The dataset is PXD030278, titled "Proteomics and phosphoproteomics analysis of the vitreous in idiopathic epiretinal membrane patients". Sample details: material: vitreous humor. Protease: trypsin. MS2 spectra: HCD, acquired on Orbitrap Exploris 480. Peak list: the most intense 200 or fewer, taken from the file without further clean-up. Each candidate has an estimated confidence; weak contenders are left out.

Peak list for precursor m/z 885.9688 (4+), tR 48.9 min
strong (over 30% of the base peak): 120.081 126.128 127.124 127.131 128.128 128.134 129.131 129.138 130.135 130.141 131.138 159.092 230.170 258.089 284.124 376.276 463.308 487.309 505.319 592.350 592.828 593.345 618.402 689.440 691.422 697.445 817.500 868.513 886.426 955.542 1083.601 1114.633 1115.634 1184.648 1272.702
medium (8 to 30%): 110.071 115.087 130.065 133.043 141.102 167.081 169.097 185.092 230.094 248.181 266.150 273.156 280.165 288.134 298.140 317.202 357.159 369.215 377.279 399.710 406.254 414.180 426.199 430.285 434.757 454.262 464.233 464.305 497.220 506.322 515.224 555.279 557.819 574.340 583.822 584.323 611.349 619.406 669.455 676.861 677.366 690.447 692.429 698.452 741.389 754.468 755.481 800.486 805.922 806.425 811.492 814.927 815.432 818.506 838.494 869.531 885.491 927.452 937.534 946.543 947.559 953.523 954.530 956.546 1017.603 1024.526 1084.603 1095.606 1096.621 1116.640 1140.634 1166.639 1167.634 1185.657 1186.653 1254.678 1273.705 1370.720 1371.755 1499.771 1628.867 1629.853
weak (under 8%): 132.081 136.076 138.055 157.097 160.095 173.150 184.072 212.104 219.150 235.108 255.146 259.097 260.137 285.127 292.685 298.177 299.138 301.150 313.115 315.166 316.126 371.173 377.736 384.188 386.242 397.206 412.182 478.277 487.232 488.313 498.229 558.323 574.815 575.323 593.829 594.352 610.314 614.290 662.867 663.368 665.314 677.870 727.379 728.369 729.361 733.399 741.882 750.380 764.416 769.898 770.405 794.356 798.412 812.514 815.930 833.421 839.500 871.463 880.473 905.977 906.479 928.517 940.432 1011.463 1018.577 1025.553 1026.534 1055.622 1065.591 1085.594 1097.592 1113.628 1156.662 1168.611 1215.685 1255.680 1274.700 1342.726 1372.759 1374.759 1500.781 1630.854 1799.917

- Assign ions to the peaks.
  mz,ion
376.28,y1 +K[TMT6plex]
505.32,y2 +E
618.40,y3 +L
689.44,y4 +A
817.50,y5 +Q
946.54,y6 +E
1114.63,y8 +PA
557.82,y8(2+)
1215.69,y9 +T
1272.70,y10 +G
1628.87,y13 +PC[Carbamidomethyl]V
814.93,y13(2+)
317.20,b1 +[TMT6plex]-S
430.29,b2 +L
487.31,b3 +G
697.45,b5 +PL
754.47,b6 +G
811.49,b7 +G
868.51,b8 +G
955.54,b9 +S
1083.60,b10 +Q
1184.65,b11 +T
1370.72,b12 +W
1499.77,b13 +E
1799.92,b17
805.92,y13-H2O(2+)
937.53,b9-H2O
1065.59,b10-H2O
1166.64,b11-H2O
669.46,a5
1342.73,a12
141.10,internal PA-CO
157.10,internal GV
169.10,internal PA
230.09,internal PC[Carbamidomethyl]-CO
258.09,internal PC[Carbamidomethyl]
288.13,internal TW
298.14,internal PAE
301.15,internal GSGV
357.16,internal PC[Carbamidomethyl]V
371.17,internal LPC[Carbamidomethyl]
414.18,internal PC[Carbamidomethyl]VG
426.20,internal PAEQ
133.04,C(cam) immonium
159.09,W immonium
230.17,cleaved tag
126.13,tag reporter
127.12,tag reporter
127.13,tag reporter
128.13,tag reporter
128.13,tag reporter
129.13,tag reporter
129.14,tag reporter
130.14,tag reporter
130.14,tag reporter
131.14,tag reporter
160.10,W immonium isotope
377.28,y1 isotope
488.31,b3 isotope
506.32,y2 isotope
558.32,y8(2+) isotope
619.41,y3 isotope
690.45,y4 isotope
698.45,b5 isotope
806.43,y13-H2O(2+) isotope
815.43,y13(2+) isotope
815.93,y13(2+) 2nd isotope
818.51,y5 isotope
956.55,b9 isotope
1084.60,b10 isotope
1115.63,y8 isotope
1116.64,y8 2nd isotope
1167.63,b11-H2O isotope
1185.66,b11 isotope
1186.65,b11 2nd isotope
1273.71,y10 isotope
1274.70,y10 2nd isotope
1500.78,b13 isotope

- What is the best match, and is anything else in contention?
  [TMT6plex]-SLGPLGGGSQTWEGSGVLPC[Carbamidomethyl]VGTPAEQALEK[TMT6plex]
Match confidence: confident, 99%